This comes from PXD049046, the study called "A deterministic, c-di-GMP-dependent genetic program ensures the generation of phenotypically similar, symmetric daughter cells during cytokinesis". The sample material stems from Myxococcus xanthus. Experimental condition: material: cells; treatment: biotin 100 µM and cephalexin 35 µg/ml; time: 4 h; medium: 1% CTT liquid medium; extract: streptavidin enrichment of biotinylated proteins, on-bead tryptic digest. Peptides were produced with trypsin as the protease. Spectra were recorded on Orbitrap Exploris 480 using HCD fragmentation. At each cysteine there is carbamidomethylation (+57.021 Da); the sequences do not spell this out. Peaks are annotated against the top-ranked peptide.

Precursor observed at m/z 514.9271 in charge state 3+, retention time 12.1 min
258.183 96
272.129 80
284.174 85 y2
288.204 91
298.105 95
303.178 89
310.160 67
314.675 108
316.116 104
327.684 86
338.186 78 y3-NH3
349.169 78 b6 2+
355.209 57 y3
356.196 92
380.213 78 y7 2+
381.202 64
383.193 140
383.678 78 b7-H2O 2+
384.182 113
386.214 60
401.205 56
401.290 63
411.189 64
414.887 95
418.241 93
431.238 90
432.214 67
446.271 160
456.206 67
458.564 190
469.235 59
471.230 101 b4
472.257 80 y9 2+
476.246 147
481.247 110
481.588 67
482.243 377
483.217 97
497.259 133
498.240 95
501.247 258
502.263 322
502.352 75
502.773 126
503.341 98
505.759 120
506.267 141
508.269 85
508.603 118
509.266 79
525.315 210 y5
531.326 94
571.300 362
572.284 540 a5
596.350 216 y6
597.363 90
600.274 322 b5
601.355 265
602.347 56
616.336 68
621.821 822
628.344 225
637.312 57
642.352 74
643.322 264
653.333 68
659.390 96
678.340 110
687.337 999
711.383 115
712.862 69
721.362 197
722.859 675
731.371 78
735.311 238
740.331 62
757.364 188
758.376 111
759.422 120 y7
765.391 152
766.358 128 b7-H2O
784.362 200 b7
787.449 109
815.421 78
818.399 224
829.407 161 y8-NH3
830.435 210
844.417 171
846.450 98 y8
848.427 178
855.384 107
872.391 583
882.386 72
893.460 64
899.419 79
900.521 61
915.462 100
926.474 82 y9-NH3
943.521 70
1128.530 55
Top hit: ARNEEPSYAGLAHK
Confidence: 90%
Modified residues: none
Molecular formula: C66H103N21O22
Precursor error: +0.5 ppm
Share of listed intensity explained: 18%
Protein: DNA gyrase subunit A (gyrA, A0A7Y4MRZ6)
Position in protein: 477-490
Neutral mass: 1541.759 Da